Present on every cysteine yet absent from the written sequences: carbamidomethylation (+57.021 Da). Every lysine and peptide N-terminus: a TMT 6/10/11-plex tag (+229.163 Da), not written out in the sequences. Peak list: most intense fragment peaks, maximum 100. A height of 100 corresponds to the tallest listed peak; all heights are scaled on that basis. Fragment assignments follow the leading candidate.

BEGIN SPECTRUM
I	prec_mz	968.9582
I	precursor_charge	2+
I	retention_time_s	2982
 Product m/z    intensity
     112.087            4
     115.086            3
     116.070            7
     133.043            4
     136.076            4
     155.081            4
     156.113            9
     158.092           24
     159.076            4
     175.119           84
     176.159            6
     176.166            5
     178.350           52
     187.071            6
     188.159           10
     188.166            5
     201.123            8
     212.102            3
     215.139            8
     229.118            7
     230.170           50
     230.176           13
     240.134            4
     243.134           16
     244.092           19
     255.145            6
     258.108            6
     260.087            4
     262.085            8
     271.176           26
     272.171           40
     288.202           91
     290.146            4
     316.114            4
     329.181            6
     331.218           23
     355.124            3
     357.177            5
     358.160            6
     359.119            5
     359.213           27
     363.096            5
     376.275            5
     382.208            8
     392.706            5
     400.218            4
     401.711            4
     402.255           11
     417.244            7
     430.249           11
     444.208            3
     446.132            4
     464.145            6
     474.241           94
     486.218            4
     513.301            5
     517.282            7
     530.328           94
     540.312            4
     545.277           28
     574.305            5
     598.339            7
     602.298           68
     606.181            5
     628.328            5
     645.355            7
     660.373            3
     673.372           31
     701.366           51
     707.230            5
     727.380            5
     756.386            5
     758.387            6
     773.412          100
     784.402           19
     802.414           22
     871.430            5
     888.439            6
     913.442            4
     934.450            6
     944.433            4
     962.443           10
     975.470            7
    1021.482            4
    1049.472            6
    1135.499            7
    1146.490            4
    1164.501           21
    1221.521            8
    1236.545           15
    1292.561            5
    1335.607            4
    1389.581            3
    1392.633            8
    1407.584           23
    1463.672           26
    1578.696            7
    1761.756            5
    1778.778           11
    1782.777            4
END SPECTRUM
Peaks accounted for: y1 at 175.119, y2 at 288.202, y3 at 417.244, y4 at 530.328, y5 at 645.355, y7 at 773.412, y8 at 888.439, y9 at 975.470, y10 at 1135.499, y11 at 1236.545, y12 at 1335.607, y13 at 1392.633, y14 at 1463.672, y15 at 1578.696, b1 at 359.213, b2 at 474.241, b3 at 545.277, b4 at 602.298, b5 at 701.366, b6 at 802.414, b7 at 962.443, b8 at 1049.472, b9 at 1164.501, b10 at 1221.521, b11 at 1292.561, b12 at 1407.584, y1-NH3 at 158.092, y2-NH3 at 271.176, y3-NH3 at 400.218, y4-NH3 at 513.301, y5-NH3 at 628.328, y7-NH3 at 756.386, b6-H2O at 784.402, b7-H2O at 944.433, b9-H2O at 1146.490, b12-H2O at 1389.581, a1 at 331.218, a3 at 517.282, a4 at 574.305, a5 at 673.372, a7 at 934.450, a8 at 1021.482, internal DA-CO at 159.076, internal DA at 187.071, internal VT at 201.123, internal LE-CO at 215.139, internal DL at 229.118, internal LE at 243.134, internal DAG at 244.092, internal SDG at 260.087, internal TC at 262.085, internal AGVT at 329.181, internal GADL at 357.177, internal DLE at 358.160, internal DGAD at 359.119, internal CSD at 363.096, internal TCSD at 464.145, imm. R-NH3 at 112.087, imm. C(cam) at 133.043, whole tag at 230.170
Suggested sequence: EDAGVTCSDGADLELR
Posterior probability: 99%
Lower-ranked matches: none
Modifications: only the fixed ones
Monoisotopic mass: 1935.9047 Da
Mass error: -1.5 ppm
Bonds covered: 15 of 15
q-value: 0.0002
Precursor neutral mass: 1935.902 Da
Stretches of unproven order: none

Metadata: The study covers Homo sapiens and Mus musculus. Recorded for this sample: material: patient-derived xenograft tumor; clinical group: ER-positive breast cancer; fraction: 04. The protein sample was treated with trypsin for digestion. How were the spectra acquired? On LTQ Orbitrap, using HCD.